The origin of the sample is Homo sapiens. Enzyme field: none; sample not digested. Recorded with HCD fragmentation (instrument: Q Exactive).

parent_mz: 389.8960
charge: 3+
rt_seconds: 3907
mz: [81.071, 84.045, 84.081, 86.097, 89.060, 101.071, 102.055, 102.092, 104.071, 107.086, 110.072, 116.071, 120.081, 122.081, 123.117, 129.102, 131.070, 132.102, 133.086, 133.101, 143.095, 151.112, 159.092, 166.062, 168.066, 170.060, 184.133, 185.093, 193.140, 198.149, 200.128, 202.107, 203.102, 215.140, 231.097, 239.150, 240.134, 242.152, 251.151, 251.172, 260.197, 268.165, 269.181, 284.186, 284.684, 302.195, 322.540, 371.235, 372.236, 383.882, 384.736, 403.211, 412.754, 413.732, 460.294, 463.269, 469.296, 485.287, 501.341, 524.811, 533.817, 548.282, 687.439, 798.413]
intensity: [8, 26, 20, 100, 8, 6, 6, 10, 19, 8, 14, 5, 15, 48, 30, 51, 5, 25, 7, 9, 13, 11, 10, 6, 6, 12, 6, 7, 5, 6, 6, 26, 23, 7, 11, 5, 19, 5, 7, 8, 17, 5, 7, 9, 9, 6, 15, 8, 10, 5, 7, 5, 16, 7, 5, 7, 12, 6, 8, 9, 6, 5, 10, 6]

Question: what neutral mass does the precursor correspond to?
1166.666 Da, obtained as 3 × (m/z − 1.00728).

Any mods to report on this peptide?
No.

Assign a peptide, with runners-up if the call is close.
TEIHSVLQKL
Est. probability: 99%

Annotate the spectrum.
86.097  immonium L/I
84.045  immonium E-H2O
132.102  y1
203.102  a2
84.081  immonium K-NH3
260.197  y2
412.754  y7++
110.072  immonium H
469.296  y8++
231.097  b2
687.439  y6
524.811  y9-H2O++
501.341  y4
251.172  y4++
102.055  immonium E
533.817  y9++
101.071  immonium Q
460.294  y8-H2O++